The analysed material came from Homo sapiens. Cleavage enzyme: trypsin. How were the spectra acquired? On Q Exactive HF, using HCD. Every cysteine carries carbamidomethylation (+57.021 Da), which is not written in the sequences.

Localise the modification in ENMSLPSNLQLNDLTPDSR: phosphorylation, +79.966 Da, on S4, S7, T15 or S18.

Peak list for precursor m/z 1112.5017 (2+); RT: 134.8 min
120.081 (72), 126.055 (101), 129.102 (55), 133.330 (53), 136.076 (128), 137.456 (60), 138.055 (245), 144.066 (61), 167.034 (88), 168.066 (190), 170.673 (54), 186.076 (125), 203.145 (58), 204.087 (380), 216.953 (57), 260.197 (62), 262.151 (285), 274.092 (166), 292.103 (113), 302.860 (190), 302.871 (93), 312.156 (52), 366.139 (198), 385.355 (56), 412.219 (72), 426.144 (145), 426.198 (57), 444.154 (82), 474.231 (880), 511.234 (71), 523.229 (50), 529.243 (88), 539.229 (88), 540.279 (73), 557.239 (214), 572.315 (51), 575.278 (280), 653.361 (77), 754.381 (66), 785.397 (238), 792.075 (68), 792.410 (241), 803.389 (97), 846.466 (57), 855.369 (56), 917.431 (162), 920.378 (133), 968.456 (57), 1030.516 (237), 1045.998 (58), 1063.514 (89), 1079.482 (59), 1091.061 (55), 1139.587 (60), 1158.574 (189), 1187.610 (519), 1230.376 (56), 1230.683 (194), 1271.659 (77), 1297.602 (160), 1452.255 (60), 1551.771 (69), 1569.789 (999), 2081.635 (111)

y14^2+ at 785.397 and y14 at 1569.789 can be explained by S4 but not by S7. Ion(s) y5 at 575.278, y14^2+ at 785.397 and y9 at 1030.516: match for S4, no match for T15. The site that agrees with y2 at 262.151, y4 at 474.231 and y5 at 575.278 is S4 and not S18. The modification is assigned to S4: ENMS[+79.9663]LPSNLQLNDLTPDSR.

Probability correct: 99%
Matched peaks:
262.151  y2
412.219  internal LPSN
444.154  b4-H3PO4
474.231  y4
540.279  internal PSNLQ
557.239  b5-H3PO4
575.278  y5
653.361  internal PSNLQL
785.397  y14^2+
803.389  y7
855.369  b8-H3PO4
917.431  y8
968.456  b9-H3PO4
1030.516  y9
1063.514  precursor-H3PO4^2+
1158.574  y10
1271.659  y11
1569.789  y14